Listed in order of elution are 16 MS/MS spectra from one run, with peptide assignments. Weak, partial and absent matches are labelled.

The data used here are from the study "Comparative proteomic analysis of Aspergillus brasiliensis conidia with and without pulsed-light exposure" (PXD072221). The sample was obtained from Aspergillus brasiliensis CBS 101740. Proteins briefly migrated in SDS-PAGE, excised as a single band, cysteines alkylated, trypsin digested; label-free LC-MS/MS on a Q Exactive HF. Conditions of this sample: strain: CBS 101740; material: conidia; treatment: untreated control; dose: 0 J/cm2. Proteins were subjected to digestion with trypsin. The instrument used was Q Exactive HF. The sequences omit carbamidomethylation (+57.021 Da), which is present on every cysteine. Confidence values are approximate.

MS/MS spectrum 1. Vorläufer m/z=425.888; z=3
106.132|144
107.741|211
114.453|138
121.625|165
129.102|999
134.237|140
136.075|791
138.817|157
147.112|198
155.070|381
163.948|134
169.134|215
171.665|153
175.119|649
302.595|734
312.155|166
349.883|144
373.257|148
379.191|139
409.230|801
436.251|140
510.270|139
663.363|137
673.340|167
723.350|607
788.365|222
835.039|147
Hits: {"KYPVDYTPHR": "99%"}
Fragment annotation:
106.132|144 unassigned
107.741|211 unassigned
114.453|138 unassigned
121.625|165 unassigned
129.102|999 unassigned
134.237|140 unassigned
136.075|791 immonium Y
138.817|157 unassigned
147.112|198 unassigned
155.070|381 unassigned
163.948|134 unassigned
169.134|215 unassigned
171.665|153 unassigned
175.119|649 y1
302.595|734 unassigned
312.155|166 internal PVD
349.883|144 unassigned
373.257|148 unassigned
379.191|139 unassigned
409.230|801 y3
436.251|140 unassigned
510.270|139 unassigned
663.363|137 unassigned
673.340|167 y5
723.350|607 unassigned
788.365|222 y6
835.039|147 unassigned

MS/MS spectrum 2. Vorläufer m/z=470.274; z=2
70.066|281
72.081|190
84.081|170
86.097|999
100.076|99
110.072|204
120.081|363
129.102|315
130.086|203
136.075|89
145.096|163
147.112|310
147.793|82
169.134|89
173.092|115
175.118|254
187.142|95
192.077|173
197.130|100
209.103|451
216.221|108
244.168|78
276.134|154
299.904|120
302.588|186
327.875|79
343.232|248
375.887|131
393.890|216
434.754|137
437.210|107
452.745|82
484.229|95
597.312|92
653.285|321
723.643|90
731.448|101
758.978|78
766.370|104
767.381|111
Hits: {"AHFQLPVK": "98%"}
Fragment annotation:
70.066|281 immonium P
72.081|190 immonium V
84.081|170 immonium K-NH3
86.097|999 immonium L/I
100.076|99 unassigned
110.072|204 immonium H
120.081|363 immonium F
129.102|315 y1-H2O
130.086|203 y1-NH3
136.075|89 unassigned
145.096|163 unassigned
147.112|310 y1
147.793|82 unassigned
169.134|89 internal PV-CO
173.092|115 unassigned
175.118|254 unassigned
187.142|95 unassigned
192.077|173 unassigned
197.130|100 internal PV
209.103|451 b2
216.221|108 unassigned
244.168|78 unassigned
276.134|154 internal FQ
299.904|120 unassigned
302.588|186 unassigned
327.875|79 unassigned
343.232|248 y3
375.887|131 unassigned
393.890|216 unassigned
434.754|137 y7(2+)
437.210|107 unassigned
452.745|82 unassigned
484.229|95 b4
597.312|92 b5
653.285|321 unassigned
723.643|90 unassigned
731.448|101 y6
758.978|78 unassigned
766.370|104 unassigned
767.381|111 unassigned

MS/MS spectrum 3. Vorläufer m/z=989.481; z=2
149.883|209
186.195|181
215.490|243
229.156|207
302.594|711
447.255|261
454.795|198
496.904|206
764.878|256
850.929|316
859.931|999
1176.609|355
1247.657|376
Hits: {"GAMPSDTAAGSSSAAGLVDKGK": "60%"}
Fragment annotation:
149.883|209 unassigned
186.195|181 unassigned
215.490|243 unassigned
229.156|207 unassigned
302.594|711 unassigned
447.255|261 y4
454.795|198 unassigned
496.904|206 unassigned
764.878|256 unassigned
850.929|316 y19-H2O(2+)
859.931|999 y19(2+)
1176.609|355 y13
1247.657|376 y14

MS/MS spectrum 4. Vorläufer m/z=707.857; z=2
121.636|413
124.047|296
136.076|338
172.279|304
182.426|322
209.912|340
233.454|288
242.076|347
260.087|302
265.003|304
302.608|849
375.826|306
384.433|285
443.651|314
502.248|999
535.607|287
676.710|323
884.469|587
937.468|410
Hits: {"DGSVTAPATIPEEK": "60%"}
Fragment annotation:
121.636|413 unassigned
124.047|296 unassigned
136.076|338 unassigned
172.279|304 unassigned
182.426|322 unassigned
209.912|340 unassigned
233.454|288 unassigned
242.076|347 b3-H2O
260.087|302 b3
265.003|304 unassigned
302.608|849 unassigned
375.826|306 unassigned
384.433|285 unassigned
443.651|314 unassigned
502.248|999 y4
535.607|287 unassigned
676.710|323 unassigned
884.469|587 y8
937.468|410 unassigned

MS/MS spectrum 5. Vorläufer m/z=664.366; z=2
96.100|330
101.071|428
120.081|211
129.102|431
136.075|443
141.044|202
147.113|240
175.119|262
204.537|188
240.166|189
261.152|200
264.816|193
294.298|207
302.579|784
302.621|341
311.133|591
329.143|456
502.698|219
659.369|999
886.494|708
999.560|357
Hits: {"EAQLGGIPTVTNK": "90%"}
Fragment annotation:
96.100|330 unassigned
101.071|428 immonium Q
120.081|211 unassigned
129.102|431 y1-H2O
136.075|443 unassigned
141.044|202 unassigned
147.113|240 y1
175.119|262 unassigned
204.537|188 unassigned
240.166|189 unassigned
261.152|200 y2
264.816|193 unassigned
294.298|207 unassigned
302.579|784 unassigned
302.621|341 unassigned
311.133|591 b3-H2O
329.143|456 b3
502.698|219 unassigned
659.369|999 y6
886.494|708 y9
999.560|357 y10

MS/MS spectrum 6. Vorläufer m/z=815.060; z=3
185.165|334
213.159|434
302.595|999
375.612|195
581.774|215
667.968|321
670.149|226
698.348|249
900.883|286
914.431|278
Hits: {"VLMVSISHDNGQTFTDHGEISR": "60%"}
Fragment annotation:
185.165|334 a2
213.159|434 b2
302.595|999 unassigned
375.612|195 unassigned
581.774|215 y10(2+)
667.968|321 unassigned
670.149|226 unassigned
698.348|249 y6
900.883|286 y16(2+)
914.431|278 y8

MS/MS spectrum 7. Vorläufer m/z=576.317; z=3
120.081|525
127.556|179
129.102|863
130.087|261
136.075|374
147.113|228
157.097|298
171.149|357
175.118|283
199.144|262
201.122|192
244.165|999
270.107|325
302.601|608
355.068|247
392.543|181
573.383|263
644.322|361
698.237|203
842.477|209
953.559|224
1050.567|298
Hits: {"KLIFAPGDIQPTSDPK": "90%"}
Fragment annotation:
120.081|525 immonium F
127.556|179 unassigned
129.102|863 y1-H2O
130.087|261 y1-NH3
136.075|374 unassigned
147.113|228 y1
157.097|298 unassigned
171.149|357 unassigned
175.118|283 unassigned
199.144|262 unassigned
201.122|192 unassigned
244.165|999 y2
270.107|325 internal PGD
302.601|608 unassigned
355.068|247 unassigned
392.543|181 unassigned
573.383|263 b5
644.322|361 y6
698.237|203 unassigned
842.477|209 b8
953.559|224 unassigned
1050.567|298 unassigned

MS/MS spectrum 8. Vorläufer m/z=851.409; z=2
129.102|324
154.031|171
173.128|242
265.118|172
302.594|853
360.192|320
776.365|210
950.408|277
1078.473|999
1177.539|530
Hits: {"YTLFVGASSGAETENR": "90%"}
Fragment annotation:
129.102|324 unassigned
154.031|171 unassigned
173.128|242 unassigned
265.118|172 b2
302.594|853 unassigned
360.192|320 b3-H2O
776.365|210 unassigned
950.408|277 y9
1078.473|999 y11
1177.539|530 y12

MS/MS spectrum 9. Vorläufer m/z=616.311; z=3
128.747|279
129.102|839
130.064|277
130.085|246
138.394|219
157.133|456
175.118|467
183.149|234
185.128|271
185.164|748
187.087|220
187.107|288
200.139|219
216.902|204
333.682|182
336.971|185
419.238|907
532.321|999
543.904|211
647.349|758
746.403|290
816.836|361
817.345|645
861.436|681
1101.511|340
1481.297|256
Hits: {"IADAGKDESVDVDIPFR": "90%"}
Fragment annotation:
128.747|279 unassigned
129.102|839 unassigned
130.064|277 unassigned
130.085|246 unassigned
138.394|219 unassigned
157.133|456 a2
175.118|467 y1
183.149|234 unassigned
185.128|271 b2
185.164|748 unassigned
187.087|220 unassigned
187.107|288 internal SV
200.139|219 unassigned
216.902|204 unassigned
333.682|182 unassigned
336.971|185 unassigned
419.238|907 y3
532.321|999 y4
543.904|211 unassigned
647.349|758 y5
746.403|290 unassigned
816.836|361 unassigned
817.345|645 unassigned
861.436|681 y7
1101.511|340 b11
1481.297|256 unassigned

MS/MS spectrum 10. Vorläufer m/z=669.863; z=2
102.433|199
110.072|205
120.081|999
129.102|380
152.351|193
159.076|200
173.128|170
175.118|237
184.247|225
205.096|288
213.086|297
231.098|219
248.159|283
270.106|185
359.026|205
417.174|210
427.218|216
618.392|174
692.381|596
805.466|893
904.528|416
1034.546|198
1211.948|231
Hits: {"FGTEVITETITK": "90%"}
Fragment annotation:
102.433|199 unassigned
110.072|205 unassigned
120.081|999 immonium F
129.102|380 y1-H2O
152.351|193 unassigned
159.076|200 internal GT
173.128|170 unassigned
175.118|237 unassigned
184.247|225 unassigned
205.096|288 b2
213.086|297 internal TE-H2O
231.098|219 internal TE
248.159|283 y2
270.106|185 unassigned
359.026|205 unassigned
417.174|210 b4-H2O
427.218|216 unassigned
618.392|174 unassigned
692.381|596 y6
805.466|893 y7
904.528|416 y8
1034.546|198 unassigned
1211.948|231 unassigned

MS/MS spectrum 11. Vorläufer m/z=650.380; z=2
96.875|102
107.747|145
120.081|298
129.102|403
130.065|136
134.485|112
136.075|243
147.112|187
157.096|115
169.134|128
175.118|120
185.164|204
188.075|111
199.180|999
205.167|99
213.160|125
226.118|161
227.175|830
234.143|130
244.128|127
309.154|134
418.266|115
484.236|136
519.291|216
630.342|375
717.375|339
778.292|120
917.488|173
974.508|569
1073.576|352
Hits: {"LLVGSLSPDALSK": "99%"}
Fragment annotation:
96.875|102 unassigned
107.747|145 unassigned
120.081|298 unassigned
129.102|403 y1-H2O
130.065|136 unassigned
134.485|112 unassigned
136.075|243 unassigned
147.112|187 y1
157.096|115 internal VG
169.134|128 unassigned
175.118|120 unassigned
185.164|204 internal LV-CO
188.075|111 unassigned
199.180|999 a2
205.167|99 unassigned
213.160|125 internal LV
226.118|161 internal VGS-H2O
227.175|830 b2
234.143|130 y2
244.128|127 internal VGS
309.154|134 unassigned
418.266|115 y4
484.236|136 internal PDALS
519.291|216 unassigned
630.342|375 y6
717.375|339 y7
778.292|120 unassigned
917.488|173 y9
974.508|569 y10
1073.576|352 y11

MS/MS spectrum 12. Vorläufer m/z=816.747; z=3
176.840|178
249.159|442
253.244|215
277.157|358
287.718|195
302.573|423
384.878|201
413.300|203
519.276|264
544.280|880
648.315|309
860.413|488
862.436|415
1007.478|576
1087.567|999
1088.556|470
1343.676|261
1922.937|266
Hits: {"KVEESGMVFVGPTPQTIESLGDK": "90%"}
Fragment annotation:
176.840|178 unassigned
249.159|442 unassigned
253.244|215 unassigned
277.157|358 unassigned
287.718|195 unassigned
302.573|423 unassigned
384.878|201 unassigned
413.300|203 unassigned
519.276|264 y5
544.280|880 y10(2+)
648.315|309 y6
860.413|488 b8
862.436|415 y8
1007.478|576 b9
1087.567|999 y10
1088.556|470 unassigned
1343.676|261 b13-H2O
1922.937|266 unassigned

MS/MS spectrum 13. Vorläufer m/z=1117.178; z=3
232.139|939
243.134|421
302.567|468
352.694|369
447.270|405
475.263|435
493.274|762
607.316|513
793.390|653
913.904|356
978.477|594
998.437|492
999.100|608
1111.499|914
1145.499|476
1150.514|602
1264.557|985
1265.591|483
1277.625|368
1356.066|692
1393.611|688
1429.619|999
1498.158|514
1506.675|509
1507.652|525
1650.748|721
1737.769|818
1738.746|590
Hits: {"ELLHFDQDFQTTHSGSLENGDNAWFVEGR": "90%"}
Fragment annotation:
232.139|939 y2
243.134|421 b2
302.567|468 unassigned
352.694|369 unassigned
447.270|405 unassigned
475.263|435 b4-H2O
493.274|762 b4
607.316|513 y5
793.390|653 y6
913.904|356 b16-NH3(2+)
978.477|594 y8
998.437|492 b8
999.100|608 unassigned
1111.499|914 parent-NH3(3+)
1145.499|476 b9
1150.514|602 y10
1264.557|985 y11
1265.591|483 unassigned
1277.625|368 unassigned
1356.066|692 unassigned
1393.611|688 y12
1429.619|999 unassigned
1498.158|514 unassigned
1506.675|509 y13
1507.652|525 unassigned
1650.748|721 y15
1737.769|818 y16
1738.746|590 b15-H2O

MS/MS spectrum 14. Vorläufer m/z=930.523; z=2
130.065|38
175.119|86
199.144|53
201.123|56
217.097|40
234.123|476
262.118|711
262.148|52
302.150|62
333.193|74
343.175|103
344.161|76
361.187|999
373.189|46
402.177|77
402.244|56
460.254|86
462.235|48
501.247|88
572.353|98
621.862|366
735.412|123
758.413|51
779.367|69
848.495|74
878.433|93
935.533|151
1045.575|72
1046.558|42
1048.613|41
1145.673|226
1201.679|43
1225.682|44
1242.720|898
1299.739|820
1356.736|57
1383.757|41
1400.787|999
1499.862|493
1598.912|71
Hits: {"NFVVTGPPLSLYGLNLR": "99%"}
Fragment annotation:
130.065|38 unassigned
175.119|86 y1
199.144|53 internal VV
201.123|56 internal VT
217.097|40 unassigned
234.123|476 a2
262.118|711 b2
262.148|52 unassigned
302.150|62 unassigned
333.193|74 a3
343.175|103 b3-H2O
344.161|76 b3-NH3
361.187|999 b3
373.189|46 unassigned
402.177|77 unassigned
402.244|56 y3
460.254|86 b4
462.235|48 unassigned
501.247|88 unassigned
572.353|98 y5
621.862|366 y11(2+)
735.412|123 y6
758.413|51 unassigned
779.367|69 unassigned
848.495|74 y7
878.433|93 unassigned
935.533|151 y8
1045.575|72 unassigned
1046.558|42 unassigned
1048.613|41 y9
1145.673|226 y10
1201.679|43 unassigned
1225.682|44 y11-NH3
1242.720|898 y11
1299.739|820 y12
1356.736|57 unassigned
1383.757|41 y13-NH3
1400.787|999 y13
1499.862|493 y14
1598.912|71 y15

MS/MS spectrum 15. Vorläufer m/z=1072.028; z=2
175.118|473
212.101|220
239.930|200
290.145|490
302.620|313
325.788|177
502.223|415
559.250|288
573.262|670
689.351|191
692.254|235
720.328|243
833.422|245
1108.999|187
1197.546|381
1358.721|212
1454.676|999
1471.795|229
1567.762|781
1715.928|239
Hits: {"GSFANVIGSINSYLFAPDDR": "90%"}
Fragment annotation:
175.118|473 y1
212.101|220 unassigned
239.930|200 unassigned
290.145|490 y2
302.620|313 unassigned
325.788|177 unassigned
502.223|415 y4
559.250|288 b6-NH3
573.262|670 y5
689.351|191 b7
692.254|235 unassigned
720.328|243 y6
833.422|245 b9
1108.999|187 unassigned
1197.546|381 y10
1358.721|212 unassigned
1454.676|999 y13
1471.795|229 unassigned
1567.762|781 y14
1715.928|239 unassigned

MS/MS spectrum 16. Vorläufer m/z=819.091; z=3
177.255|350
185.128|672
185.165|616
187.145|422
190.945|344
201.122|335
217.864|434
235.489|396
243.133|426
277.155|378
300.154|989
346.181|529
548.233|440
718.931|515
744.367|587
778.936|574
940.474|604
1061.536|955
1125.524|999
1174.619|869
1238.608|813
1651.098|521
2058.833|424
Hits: {"IADYLAAELEKLGFIIM(ox)SDGGGR": "90%"}
Fragment annotation:
177.255|350 unassigned
185.128|672 b2
185.165|616 unassigned
187.145|422 unassigned
190.945|344 unassigned
201.122|335 unassigned
217.864|434 unassigned
235.489|396 unassigned
243.133|426 unassigned
277.155|378 unassigned
300.154|989 b3
346.181|529 y4
548.233|440 y6
718.931|515 unassigned
744.367|587 unassigned
778.936|574 unassigned
940.474|604 y18(2+)
1061.536|955 unassigned
1125.524|999 y11
1174.619|869 unassigned
1238.608|813 y12
1651.098|521 unassigned
2058.833|424 unassigned